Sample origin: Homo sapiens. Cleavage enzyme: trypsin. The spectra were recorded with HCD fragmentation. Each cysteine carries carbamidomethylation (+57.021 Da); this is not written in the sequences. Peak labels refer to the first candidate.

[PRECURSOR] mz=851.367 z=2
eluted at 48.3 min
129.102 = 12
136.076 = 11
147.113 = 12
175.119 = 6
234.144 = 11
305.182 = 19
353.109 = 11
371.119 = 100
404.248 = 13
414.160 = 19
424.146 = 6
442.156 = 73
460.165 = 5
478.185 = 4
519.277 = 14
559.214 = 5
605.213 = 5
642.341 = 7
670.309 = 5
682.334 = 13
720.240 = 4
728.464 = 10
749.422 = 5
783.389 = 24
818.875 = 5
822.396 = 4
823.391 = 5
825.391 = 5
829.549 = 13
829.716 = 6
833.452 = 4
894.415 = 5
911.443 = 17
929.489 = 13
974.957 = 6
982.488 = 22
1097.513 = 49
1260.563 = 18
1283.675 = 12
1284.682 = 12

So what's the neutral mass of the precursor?
From (m/z − 1.00728) × 2 we get 1700.719 Da.

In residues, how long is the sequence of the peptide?
A total of 16 residues.

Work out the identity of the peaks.
129.102 → y1-H2O
136.076 → Y immonium
147.113 → y1
234.144 → y2
305.182 → y3
353.109 → b4-H2O
371.119 → b4
404.248 → y4
414.160 → a5
424.146 → b5-H2O
442.156 → b5
519.277 → y5
605.213 → b6
682.334 → y6
720.240 → b7
783.389 → y7
894.415 → y8-NH3
911.443 → y8
982.488 → y9
1097.513 → y10
1260.563 → y11

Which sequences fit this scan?
[-17.0265]-QGSDAYDAQTYDVASK (confidence 0.99)